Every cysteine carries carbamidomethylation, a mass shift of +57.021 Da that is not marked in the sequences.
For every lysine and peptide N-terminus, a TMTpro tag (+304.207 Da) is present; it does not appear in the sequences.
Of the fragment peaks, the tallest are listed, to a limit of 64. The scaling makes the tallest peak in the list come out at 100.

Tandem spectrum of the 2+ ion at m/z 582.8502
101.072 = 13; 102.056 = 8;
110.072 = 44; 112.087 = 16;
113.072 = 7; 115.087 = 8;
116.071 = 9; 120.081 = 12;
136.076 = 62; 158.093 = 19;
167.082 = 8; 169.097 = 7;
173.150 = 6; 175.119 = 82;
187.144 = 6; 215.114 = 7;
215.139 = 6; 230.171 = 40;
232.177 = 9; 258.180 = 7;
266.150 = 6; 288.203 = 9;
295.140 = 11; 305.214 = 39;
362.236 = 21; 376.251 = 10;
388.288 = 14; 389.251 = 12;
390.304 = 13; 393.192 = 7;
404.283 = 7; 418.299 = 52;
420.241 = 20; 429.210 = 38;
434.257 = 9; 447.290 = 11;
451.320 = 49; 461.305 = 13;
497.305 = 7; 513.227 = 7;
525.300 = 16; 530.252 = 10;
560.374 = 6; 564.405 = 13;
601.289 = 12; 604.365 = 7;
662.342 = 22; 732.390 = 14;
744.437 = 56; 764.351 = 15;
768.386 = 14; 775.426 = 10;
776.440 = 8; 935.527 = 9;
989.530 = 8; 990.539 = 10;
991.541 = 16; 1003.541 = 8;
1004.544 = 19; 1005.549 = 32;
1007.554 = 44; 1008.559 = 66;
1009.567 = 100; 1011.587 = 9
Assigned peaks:
* 175.119 = y(1)
* 288.203 = y(2)
* 389.251 = y(3)
* 376.251 = b(1)
* 447.290 = b(2)
* 560.374 = b(3)
* 158.093 = y(1)-NH3
* 102.056 = imm(E)
* 112.087 = imm(R-NH3)
* 305.214 = intact tag
Leading candidate: AALSETLR, uncertain or AAISETLR, outside chance
These differ only by I and L, which have the same mass.
Neutral mass: 1163.686 Da

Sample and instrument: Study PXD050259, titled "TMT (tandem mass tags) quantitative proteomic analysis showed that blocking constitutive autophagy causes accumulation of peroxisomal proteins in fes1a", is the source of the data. Organism(s): Arabidopsis thaliana. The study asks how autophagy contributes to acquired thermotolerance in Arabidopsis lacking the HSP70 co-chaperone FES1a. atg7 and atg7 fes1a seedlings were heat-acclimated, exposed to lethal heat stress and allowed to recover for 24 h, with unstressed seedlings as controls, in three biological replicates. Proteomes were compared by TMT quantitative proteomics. The sample: material: seedlings; medium: MS solid medium. The digest was prepared with trypsin. The mass spectrometer used was Q Exactive HF, with HCD as the fragmentation method.